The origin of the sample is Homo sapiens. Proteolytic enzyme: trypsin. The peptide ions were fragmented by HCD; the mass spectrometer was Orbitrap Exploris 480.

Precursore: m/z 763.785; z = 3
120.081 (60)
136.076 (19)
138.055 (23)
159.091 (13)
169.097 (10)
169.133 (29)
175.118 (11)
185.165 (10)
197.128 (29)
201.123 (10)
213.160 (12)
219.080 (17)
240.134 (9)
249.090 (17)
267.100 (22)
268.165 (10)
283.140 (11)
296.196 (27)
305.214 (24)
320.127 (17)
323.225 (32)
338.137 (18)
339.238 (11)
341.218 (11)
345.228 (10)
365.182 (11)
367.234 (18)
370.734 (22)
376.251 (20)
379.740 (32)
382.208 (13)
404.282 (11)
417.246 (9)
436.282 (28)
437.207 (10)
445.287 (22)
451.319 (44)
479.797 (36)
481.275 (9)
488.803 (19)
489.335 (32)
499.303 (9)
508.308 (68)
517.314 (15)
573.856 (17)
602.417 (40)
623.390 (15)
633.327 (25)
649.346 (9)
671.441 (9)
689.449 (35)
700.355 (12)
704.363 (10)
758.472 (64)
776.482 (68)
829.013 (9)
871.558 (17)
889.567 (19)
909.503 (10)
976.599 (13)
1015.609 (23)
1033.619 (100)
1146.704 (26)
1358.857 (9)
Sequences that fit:
1) (+304.21)-ALLSSLSGLVLLNAPVVAM(+15.99)T (prob. 0.99)
Elemental formula: C97[13C]7H182N22[15N]2O30S | Bond coverage: 15 of 19 | Specificity: one end was not made by the enzyme | Order not shown by the fragments: V10-L11, L12-N13, P15-V16, M19-T20
What each peak is: 169.097 int AP; 169.133 int PV-CO; 185.165 int LV-CO; 197.128 int PV; 201.123 int LS; 213.160 int LV; 219.080 int AM(+15.99); 249.090 y2-H2O+; 267.100 y2+; 268.165 int APV; 283.140 int NAP; 296.196 int PVV; 305.214 cleaved tag; 320.127 y3-H2O+; 338.137 y3+; 341.218 int LLN; 367.234 int APVV; 376.251 b1+; 382.208 int NAPV; 437.207 y4+; 489.335 b2+; 602.417 b3+; 633.327 y6+; 671.441 b4-H2O+; 689.449 b4+; 704.363 y7+; 758.472 b5-H2O+; 776.482 b5+; 871.558 b6-H2O+; 889.567 b6+; 976.599 b7+; 1015.609 b8-H2O+; 1033.619 b8+; 1146.704 b9+; 1358.857 b11+